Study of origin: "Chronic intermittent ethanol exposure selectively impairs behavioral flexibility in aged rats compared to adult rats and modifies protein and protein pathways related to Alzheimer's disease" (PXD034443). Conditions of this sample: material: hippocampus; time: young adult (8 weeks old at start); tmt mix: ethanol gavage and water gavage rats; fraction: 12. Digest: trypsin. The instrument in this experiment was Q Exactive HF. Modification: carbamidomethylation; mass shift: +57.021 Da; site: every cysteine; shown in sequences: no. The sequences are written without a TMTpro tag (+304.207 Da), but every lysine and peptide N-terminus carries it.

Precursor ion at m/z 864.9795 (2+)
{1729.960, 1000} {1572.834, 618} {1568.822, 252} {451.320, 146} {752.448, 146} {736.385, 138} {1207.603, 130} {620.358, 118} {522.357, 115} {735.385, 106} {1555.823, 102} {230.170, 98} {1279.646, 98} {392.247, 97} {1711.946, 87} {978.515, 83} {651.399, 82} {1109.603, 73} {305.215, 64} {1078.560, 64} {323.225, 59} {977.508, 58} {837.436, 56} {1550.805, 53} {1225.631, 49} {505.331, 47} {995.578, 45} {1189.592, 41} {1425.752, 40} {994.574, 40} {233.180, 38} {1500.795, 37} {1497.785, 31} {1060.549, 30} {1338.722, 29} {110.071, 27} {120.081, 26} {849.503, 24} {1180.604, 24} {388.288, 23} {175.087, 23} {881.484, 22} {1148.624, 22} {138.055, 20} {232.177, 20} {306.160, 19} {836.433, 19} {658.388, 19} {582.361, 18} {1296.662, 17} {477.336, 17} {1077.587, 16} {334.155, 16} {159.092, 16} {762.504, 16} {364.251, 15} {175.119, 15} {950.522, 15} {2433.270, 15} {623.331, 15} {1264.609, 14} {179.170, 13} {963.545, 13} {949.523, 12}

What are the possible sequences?
SIDDEITEAK
Match probability: 0.99
Alternatives: none close

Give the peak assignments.
y(1): 451.320
y(2): 522.357
y(3): 651.399
y(4): 752.448
y(6): 994.574
y(7): 1109.603
b(1): 392.247
b(2): 505.331
b(3): 620.358
b(4): 735.385
b(6): 977.508
b(7): 1078.560
b(8): 1207.603
b(7)-H2O: 1060.549
b(8)-H2O: 1189.592
a(1): 364.251
a(2): 477.336
a(6): 949.523
whole tag: 305.215
y(6)+i: 995.578

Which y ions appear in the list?
y1, y2, y3, y4, y6 and y7.

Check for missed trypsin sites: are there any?
No.